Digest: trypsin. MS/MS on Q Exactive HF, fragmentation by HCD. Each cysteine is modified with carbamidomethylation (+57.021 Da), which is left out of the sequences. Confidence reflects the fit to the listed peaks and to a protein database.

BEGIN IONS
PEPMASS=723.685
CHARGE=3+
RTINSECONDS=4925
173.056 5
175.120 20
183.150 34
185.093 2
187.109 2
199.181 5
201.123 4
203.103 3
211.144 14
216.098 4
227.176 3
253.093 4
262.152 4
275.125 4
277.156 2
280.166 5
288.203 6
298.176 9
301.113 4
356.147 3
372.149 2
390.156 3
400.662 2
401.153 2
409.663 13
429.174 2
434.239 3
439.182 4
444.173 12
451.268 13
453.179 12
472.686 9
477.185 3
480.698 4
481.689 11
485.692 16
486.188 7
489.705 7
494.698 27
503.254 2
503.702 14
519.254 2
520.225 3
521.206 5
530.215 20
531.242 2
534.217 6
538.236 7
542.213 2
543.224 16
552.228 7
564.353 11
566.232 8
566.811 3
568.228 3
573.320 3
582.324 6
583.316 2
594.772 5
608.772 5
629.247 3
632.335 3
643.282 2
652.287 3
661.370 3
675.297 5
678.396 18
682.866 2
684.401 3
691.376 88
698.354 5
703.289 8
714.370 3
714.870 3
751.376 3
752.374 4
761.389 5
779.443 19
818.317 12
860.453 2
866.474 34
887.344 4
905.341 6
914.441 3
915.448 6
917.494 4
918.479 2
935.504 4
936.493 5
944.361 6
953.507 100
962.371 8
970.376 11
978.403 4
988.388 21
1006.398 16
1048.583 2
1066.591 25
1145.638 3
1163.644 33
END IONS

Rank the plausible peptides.
- GDQQHHDSTPLSSTNLYIR (0.99)

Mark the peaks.
953.51  y8
183.15  internal-PL-CO
866.47  y7
1163.64  y10
494.70  b9-H2O 2+
1066.59  y9
988.39  b9-H2O
175.12  y1
779.44  y6
678.40  y5
543.22  b10-H2O 2+
1006.40  b9
503.70  b9 2+
211.14  internal-PL
409.66  b7 2+
451.27  y3
444.17  b8-H2O 2+
818.32  b7
453.18  b8 2+
564.35  y4
298.18  internal-PLS
703.29  b6
566.23  b5
552.23  b10 2+
538.24  a5
582.32  y10 2+
288.20  y2
173.06  b2
280.17  internal-PLS-H2O
675.30  a6
608.77  b11 2+
935.50  y8-H2O
978.40  a9
275.13  internal-HH
201.12  internal-LS
887.34  b8-H2O
253.09  internal-HD
301.11  b3
216.10  internal-TN
573.32  y10-H2O 2+
661.37  y5-NH3
477.19  internal-HHDS
1145.64  y10-H2O
652.29  b12 2+
434.24  y3-NH3
1048.58  y9-H2O
277.16  internal-LY
372.15  internal-DQQ
643.28  b12-H2O 2+
531.24  internal-QQHH
429.17  b4
401.15  b7-NH3 2+

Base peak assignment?
It is y8 at m/z 953.507: the last 8 residues (SSTNLYIR), charge 1+.

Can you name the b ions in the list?
b2, b3, b4, b5, b6, b7, b8, b9, b10, b11 and b12.

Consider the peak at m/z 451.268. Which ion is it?
The ion observed at m/z 451.268 is y3. It represents the last 3 residues (YIR), charge 1+.

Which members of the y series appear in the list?
y1, y2, y3, y4, y5, y6, y7, y8, y9 and y10.